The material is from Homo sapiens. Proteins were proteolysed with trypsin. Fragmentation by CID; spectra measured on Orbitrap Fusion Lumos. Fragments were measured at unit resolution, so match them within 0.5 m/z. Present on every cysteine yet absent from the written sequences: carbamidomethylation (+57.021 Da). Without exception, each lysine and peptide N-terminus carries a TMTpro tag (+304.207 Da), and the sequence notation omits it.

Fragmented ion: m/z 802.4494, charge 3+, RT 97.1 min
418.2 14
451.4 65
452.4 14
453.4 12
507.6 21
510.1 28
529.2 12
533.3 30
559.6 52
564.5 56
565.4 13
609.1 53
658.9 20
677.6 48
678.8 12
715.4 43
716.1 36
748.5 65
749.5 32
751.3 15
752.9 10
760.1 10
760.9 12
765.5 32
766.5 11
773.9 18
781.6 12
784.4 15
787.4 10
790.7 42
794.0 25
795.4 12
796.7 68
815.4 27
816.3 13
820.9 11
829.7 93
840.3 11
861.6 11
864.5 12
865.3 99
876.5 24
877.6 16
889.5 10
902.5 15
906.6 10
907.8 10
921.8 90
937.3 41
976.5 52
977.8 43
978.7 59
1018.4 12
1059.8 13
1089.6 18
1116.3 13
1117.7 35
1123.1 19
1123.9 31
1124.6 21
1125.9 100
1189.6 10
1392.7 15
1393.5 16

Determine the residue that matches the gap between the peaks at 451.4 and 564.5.
The match is leucine or isoleucine (L/I): gap 113.1, residue mass 113.1.

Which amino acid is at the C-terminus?
It is lysine (K).

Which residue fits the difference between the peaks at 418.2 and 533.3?
The observed gap, 115.1, agrees with the residue mass of aspartate (D), 115.0.

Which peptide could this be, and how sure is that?
LDSLQDIGMDHQALLK (99%)

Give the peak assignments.
b13++: 865.3
b12++: 829.7
b14++: 921.8
precursor-H2O+++: 796.7
y1: 451.4
y4: 748.5
y2: 564.5
b6: 976.5
y3: 677.6
y10++: 715.4
y14++: 937.3
y4 isotope: 749.5
b11++: 765.5
b2: 533.3
y5: 876.5
y6++: 507.6
y9++: 658.9
b7: 1089.6
y5 isotope: 877.6
b10: 1392.7
b1: 418.2
y1 isotope: 452.4
y2 isotope: 565.4
b5: 861.6